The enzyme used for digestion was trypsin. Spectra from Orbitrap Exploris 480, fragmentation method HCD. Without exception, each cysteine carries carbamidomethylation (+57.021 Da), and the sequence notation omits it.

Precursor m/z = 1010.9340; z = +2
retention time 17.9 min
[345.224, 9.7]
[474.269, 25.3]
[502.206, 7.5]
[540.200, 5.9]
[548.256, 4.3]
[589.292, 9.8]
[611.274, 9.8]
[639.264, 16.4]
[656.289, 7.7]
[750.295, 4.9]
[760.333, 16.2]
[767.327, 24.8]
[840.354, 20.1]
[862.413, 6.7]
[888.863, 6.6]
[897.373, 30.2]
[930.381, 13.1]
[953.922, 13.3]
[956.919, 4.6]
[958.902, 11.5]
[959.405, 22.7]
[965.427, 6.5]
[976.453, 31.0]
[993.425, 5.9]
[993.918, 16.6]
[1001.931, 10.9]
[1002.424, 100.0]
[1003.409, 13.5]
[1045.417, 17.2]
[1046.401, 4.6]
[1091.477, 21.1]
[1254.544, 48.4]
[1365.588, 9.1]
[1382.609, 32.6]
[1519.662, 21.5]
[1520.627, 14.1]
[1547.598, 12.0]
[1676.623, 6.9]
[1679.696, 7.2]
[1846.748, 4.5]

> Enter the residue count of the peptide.
Number of residues: 16.

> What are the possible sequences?
NLNCHQYDNCLDEAVR
Confidence: 99%
Next best: none

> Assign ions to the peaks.
1002.424 -> prec-NH3 2+; 1254.544 -> y10; 1382.609 -> y11; 976.453 -> y8; 897.373 -> y14 2+; 474.269 -> y4; 767.327 -> b6; 1519.662 -> y12; 1091.477 -> y9; 840.354 -> y13 2+; 1045.417 -> b8; 639.264 -> b5; 760.333 -> y12 2+; 953.922 -> y15 2+; 930.381 -> b7; 1547.598 -> b12; 1001.931 -> prec-H2O 2+; 589.292 -> y5; 611.274 -> a5; 345.224 -> y3; 1365.588 -> y11-NH3; 502.206 -> b4; 1679.696 -> y13; 1676.623 -> b13; 862.413 -> y7; 888.863 -> y14-NH3 2+; 540.200 -> internal NCHQ; 750.295 -> b6-NH3; 1846.748 -> b15

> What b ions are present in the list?
b4, b5, b6, b7, b8, b12, b13 and b15.